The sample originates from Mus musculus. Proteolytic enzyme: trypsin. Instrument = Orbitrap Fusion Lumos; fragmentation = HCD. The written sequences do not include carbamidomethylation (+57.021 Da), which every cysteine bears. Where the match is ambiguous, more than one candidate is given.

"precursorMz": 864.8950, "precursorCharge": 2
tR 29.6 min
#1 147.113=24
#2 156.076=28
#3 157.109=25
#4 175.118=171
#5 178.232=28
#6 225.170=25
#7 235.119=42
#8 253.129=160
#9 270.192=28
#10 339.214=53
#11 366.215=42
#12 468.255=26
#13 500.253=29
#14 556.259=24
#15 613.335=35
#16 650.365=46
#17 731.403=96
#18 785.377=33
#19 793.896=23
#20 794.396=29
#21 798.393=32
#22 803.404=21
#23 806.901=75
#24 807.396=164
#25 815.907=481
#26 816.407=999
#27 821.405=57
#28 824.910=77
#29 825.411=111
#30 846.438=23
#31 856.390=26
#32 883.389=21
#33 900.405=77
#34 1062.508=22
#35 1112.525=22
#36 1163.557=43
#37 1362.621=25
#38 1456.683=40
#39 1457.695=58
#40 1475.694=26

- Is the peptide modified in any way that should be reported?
  Yes, this peptide has phosphorylation on S3.

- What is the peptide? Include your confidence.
  RIS[+79.9663]ETSEDQTLVDR (prob. 0.99)

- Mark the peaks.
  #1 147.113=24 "?"
#2 156.076=28 "?"
#3 157.109=25 "y1-H2O"
#4 175.118=171 "y1"
#5 178.232=28 "?"
#6 225.170=25 "?"
#7 235.119=42 "?"
#8 253.129=160 "?"
#9 270.192=28 "b2"
#10 339.214=53 "b3-H3PO4"
#11 366.215=42 "?"
#12 468.255=26 "b4-H3PO4"
#13 500.253=29 "?"
#14 556.259=24 "?"
#15 613.335=35 "?"
#16 650.365=46 "?"
#17 731.403=96 "y6"
#18 785.377=33 "b7-H3PO4"
#19 793.896=23 "?"
#20 794.396=29 "?"
#21 798.393=32 "?"
#22 803.404=21 "?"
#23 806.901=75 "?"
#24 807.396=164 "?"
#25 815.907=481 "p-H3PO4++"
#26 816.407=999 "?"
#27 821.405=57 "?"
#28 824.910=77 "?"
#29 825.411=111 "?"
#30 846.438=23 "y7"
#31 856.390=26 "p-NH3++"
#32 883.389=21 "?"
#33 900.405=77 "b8-H3PO4"
#34 1062.508=22 "y9"
#35 1112.525=22 "?"
#36 1163.557=43 "y10"
#37 1362.621=25 "?"
#38 1456.683=40 "b13-H3PO4"
#39 1457.695=58 "b13-H3PO4 isotope"
#40 1475.694=26 "?"

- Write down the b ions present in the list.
  b2.

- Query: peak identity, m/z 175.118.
  m/z 175.118: y1, the last residue (R), charge 1+.

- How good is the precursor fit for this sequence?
  The theoretical value, m/z 864.8936, yields a relative error of +1.6 ppm.

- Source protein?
  Histamine H1 receptor (Hrh1, P70174), residues 342 to 355.